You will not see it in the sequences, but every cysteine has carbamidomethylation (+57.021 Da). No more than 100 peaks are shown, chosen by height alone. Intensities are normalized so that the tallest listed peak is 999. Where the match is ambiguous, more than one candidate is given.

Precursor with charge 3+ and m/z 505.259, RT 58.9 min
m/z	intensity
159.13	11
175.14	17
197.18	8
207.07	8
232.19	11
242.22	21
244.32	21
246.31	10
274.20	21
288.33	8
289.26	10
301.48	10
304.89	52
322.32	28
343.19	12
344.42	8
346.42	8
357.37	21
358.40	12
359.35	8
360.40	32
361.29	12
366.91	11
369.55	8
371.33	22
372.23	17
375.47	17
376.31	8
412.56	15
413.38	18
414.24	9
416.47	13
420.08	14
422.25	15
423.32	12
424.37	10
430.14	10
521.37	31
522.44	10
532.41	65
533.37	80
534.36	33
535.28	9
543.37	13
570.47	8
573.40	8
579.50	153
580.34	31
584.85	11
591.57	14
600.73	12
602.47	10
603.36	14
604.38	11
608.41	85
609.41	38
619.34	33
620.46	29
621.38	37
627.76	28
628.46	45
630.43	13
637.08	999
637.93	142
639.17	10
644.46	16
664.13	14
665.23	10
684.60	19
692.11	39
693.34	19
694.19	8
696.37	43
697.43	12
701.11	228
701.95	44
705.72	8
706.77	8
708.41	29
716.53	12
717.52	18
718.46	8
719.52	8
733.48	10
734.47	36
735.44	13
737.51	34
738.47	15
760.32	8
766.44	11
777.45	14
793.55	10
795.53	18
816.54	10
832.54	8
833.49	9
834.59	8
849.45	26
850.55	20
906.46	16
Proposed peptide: IKDGESFESAFRK
Match confidence: 0.99
Mods: none | Intensity explained: 51% | Bonds covered: 6 of 12 | Protein: Small ribosomal subunit protein bS21 (rpsU, Q6MR60)
Ions assigned: b2 = 242.22; y5^2 = 304.89; b3 = 357.37; y4 = 521.37; y4 iso1 = 522.44; y10^2 = 579.50; y5 = 608.41; y5 iso1 = 609.41; y11^2 = 637.08; y12^2 = 701.11; y6 = 737.51; y6 iso1 = 738.47

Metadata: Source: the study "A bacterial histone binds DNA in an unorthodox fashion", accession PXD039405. The study tests whether the histone-fold protein Bd0055 is an abundant chromatin component in the predatory bacterium Bdellovibrio bacteriovorus. Label-free proteomics was done on whole cell extracts of attack-phase cells and on sucrose-gradient fractions (soluble top fraction versus nucleoid fraction) to measure protein abundance and nucleoid enrichment. This deposit holds whole cell extract runs and top-fraction runs, each in duplicate. Conditions of this sample: organism: Bdellovibrio bacteriovorus; material: cells; extract: sucrose gradient top fraction (soluble cytosolic proteins); method: LTQ Orbitrap Velos, CID, 120 min stepped gradient. Protease used: trypsin. Fragmentation used: CID. Fragment m/z values are accurate only to about 0.5.